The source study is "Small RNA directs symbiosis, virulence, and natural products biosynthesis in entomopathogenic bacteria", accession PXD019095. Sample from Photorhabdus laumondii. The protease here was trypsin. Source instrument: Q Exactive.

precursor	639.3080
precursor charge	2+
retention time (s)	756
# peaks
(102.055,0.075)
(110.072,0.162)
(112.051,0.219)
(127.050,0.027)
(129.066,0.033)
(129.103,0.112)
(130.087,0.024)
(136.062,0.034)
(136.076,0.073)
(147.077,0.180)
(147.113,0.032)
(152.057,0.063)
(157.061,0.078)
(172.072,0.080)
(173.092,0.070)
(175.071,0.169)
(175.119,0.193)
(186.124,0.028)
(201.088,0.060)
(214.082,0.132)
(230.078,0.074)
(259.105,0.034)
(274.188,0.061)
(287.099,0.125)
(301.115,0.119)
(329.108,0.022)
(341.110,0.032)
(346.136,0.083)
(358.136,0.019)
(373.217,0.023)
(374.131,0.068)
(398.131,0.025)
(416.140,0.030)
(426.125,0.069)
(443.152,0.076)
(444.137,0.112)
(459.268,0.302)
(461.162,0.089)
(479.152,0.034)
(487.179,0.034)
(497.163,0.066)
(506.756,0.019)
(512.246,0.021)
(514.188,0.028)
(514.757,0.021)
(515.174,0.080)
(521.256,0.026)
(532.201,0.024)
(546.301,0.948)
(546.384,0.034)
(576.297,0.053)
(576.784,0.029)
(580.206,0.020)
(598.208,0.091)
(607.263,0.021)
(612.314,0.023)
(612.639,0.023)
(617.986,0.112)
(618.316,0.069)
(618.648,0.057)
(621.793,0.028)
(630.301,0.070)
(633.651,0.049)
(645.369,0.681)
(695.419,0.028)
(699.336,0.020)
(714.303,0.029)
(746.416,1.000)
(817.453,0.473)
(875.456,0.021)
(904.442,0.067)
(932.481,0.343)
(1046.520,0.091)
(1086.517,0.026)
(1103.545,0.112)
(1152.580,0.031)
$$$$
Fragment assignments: y1 = 175.119, y2 = 274.188, y4 = 459.268, y5 = 546.301, y6 = 645.369, y7 = 746.416, y8 = 817.453, y9 = 932.481, y10 = 1046.520, y11 = 1103.545, b2 = 175.071, b4 = 346.136, b5 = 461.162, b6 = 532.201, y10-18(2+) = 514.757, y11-17 = 1086.517, b2-18 = 157.061, b3-18 = 214.082, b4-17 = 329.108, b5-18 = 443.152, b5-17 = 444.137, b6-18 = 514.188, b6-17 = 515.174, b8-18 = 714.303, a2 = 147.077, p-18(2+) = 630.301, GN internal = 172.072, AT internal = 173.092, ND internal = 230.078, SGN internal = 259.105, GND internal = 287.099, NDA internal = 301.115, GNDA internal = 358.136, SGND internal = 374.131
Interpretation: SSGNDATVSGQVR
Estimated probability: 0.99
Elemental formula: C49H84N18O22; Calculated mass: 1276.6008 Da; Error: +0.5 ppm; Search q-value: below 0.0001; Protein match: Glutathione hydrolase proenzyme (ggt, A0A6L9JMZ4); Neutral mass: 1276.601 Da; Residues the ladder does not order: G10-Q11